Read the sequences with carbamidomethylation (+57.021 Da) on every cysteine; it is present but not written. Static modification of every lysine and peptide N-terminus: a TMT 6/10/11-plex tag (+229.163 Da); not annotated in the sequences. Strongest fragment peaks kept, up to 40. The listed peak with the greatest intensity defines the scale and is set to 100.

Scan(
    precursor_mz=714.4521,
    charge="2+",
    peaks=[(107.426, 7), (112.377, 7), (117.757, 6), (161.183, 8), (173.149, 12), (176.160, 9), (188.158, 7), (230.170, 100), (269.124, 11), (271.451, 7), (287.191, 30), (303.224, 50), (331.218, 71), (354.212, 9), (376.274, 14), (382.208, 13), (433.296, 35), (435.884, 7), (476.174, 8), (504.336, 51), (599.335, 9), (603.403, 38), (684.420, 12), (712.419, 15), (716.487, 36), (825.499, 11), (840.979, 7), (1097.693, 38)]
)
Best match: TPNGIIVAGK (0.99)
Calculated monoisotopic mass: 1426.8913 Da
Precursor mass error: -1.2 ppm
Explained intensity: 80%
Bond coverage: 7 of 9
Protein: Phosphorylase b kinase regulatory subunit beta (PHKB, Q93100)
Protein positions: 952-961
Precursor neutral mass: 1426.890 Da
Order not fixed by the main ion series: P2-G4
Marked peaks: {"intact tag": 230.170, "internal-PNG": 269.124, "a1": 303.224, "b1": 331.218, "y1": 376.274, "internal-PNGI": 382.208, "y2": 433.296, "y3": 504.336, "b4": 599.335, "y4": 603.403, "a5": 684.420, "b5": 712.419, "y5": 716.487, "b6": 825.499, "y9": 1097.693}

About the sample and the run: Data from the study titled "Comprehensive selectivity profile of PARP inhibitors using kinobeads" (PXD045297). The sample was obtained from Homo sapiens. enzyme=trypsin.